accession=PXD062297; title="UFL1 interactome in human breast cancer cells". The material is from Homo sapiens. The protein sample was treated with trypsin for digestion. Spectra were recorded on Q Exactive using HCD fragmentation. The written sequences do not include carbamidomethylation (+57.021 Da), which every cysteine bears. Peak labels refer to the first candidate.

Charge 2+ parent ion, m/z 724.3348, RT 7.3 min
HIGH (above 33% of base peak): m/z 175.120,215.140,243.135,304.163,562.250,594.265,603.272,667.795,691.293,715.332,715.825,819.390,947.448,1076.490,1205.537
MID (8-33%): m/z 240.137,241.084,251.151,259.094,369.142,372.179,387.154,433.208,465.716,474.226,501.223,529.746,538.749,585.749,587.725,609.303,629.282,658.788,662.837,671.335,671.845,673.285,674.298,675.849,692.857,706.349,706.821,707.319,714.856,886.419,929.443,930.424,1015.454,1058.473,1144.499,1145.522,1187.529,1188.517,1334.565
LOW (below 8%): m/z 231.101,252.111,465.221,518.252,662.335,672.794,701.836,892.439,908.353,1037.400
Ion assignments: y9++ 603.272, b2 243.135, y6 819.390, y5 691.293, y9 1205.537, y1 175.120, a2 215.140, y7 947.448, y10++ 667.795, y2 304.163, y9-H2O++ 594.265, y8 1076.490, precursor-NH3++ 715.825, precursor-H2O++ 715.332, y4 562.250, b3 372.179, y10-H2O++ 658.788, y3 433.208, y8-H2O++ 529.746, internal EE 259.094, y7-NH3 930.424, b4 501.223, internal EE-H2O 241.084, y7-NH3++ 465.716, b5 629.282, y5-H2O 673.285, y8++ 538.749, y9-NH3 1188.517, b9 1144.499, y7++ 474.226, b7 886.419, internal EEQ 387.154, y7-H2O 929.443, y8-H2O 1058.473, y9-H2O 1187.529, internal EEQ-H2O 369.142, y7-H2O++ 465.221, internal EE-CO 231.101
Possible identities:
  LEEEQKEEEER: 99%
Modifications: none; Theoretical neutral mass: 1446.6474 Da; Mass error: +5.3 ppm; Matched intensity: 82%; Bond coverage: 10 of 10; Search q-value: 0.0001; Protein: DDRGK domain-containing protein 1 (DDRGK1, Q96HY6); Residues: 165-175; Precursor neutral mass: 1446.655 Da; Order not fixed by the main ion series: none